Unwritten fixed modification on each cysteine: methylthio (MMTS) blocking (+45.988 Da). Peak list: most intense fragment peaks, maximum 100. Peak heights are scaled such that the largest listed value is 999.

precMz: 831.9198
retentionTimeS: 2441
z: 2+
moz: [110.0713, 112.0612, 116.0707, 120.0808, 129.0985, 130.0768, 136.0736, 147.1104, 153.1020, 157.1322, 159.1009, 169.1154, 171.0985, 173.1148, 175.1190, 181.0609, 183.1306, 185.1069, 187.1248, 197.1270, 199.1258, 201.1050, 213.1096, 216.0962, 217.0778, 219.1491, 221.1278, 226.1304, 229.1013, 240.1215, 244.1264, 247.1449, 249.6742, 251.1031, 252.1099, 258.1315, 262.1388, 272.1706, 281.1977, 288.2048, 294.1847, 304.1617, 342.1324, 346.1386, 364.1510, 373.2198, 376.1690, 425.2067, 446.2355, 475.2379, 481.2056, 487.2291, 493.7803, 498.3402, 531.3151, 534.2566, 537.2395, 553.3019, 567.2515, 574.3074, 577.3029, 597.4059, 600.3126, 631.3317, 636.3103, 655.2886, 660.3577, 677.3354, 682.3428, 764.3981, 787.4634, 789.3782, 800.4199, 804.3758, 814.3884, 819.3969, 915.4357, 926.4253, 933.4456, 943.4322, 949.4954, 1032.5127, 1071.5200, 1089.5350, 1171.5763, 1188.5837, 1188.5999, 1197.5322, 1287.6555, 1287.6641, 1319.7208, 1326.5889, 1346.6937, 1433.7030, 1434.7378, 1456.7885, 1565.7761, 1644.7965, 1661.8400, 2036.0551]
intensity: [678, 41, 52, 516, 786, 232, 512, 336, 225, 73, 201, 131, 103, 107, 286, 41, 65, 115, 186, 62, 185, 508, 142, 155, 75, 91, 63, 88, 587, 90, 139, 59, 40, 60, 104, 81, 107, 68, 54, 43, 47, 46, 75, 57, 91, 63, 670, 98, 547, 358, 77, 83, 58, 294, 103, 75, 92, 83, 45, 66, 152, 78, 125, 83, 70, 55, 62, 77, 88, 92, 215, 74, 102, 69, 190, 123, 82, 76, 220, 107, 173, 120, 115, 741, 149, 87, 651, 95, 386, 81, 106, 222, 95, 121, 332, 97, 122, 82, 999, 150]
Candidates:
1. PMFVVGVNHEKYDK 0.99
Molecular formula: C76H115N19O21S
Precursor error: +0.9 ppm
Bonds covered: 13 of 13
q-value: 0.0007
Termini: one end was not made by the enzyme
Assigned peaks: 1089.5350 is y(9), 110.0713 is immonium H, 376.1690 is b(3), 1188.5999 is y(10), 229.1013 is b(2), 120.0808 is immonium F, 136.0736 is immonium Y, 201.1050 is a(2), 475.2379 is b(4), 147.1104 is y(1), 1434.7378 is y(12), 933.4456 is y(7), 1171.5763 is y(10)-NH3, 244.1264 is y(2)-H2O, 819.3969 is y(6), 1565.7761 is y(13), 1032.5127 is y(8), 1071.5200 is y(9)-H2O, 262.1388 is y(2), 252.1099 is internal-NH, 425.2067 is y(3), 219.1491 is internal-FV-CO, 682.3428 is y(5), 553.3019 is y(4), 631.3317 is b(6), 915.4357 is y(7)-H2O, 1287.6641 is y(11), 574.3074 is b(5), 247.1449 is internal-FV

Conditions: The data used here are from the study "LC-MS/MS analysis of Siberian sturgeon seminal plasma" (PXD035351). Sample source (organism): Acipenser baerii. Sample conditions: material: seminal plasma; treatment: LH-RH injection. The digestion used trypsin. MS used: Orbitrap Exploris 480.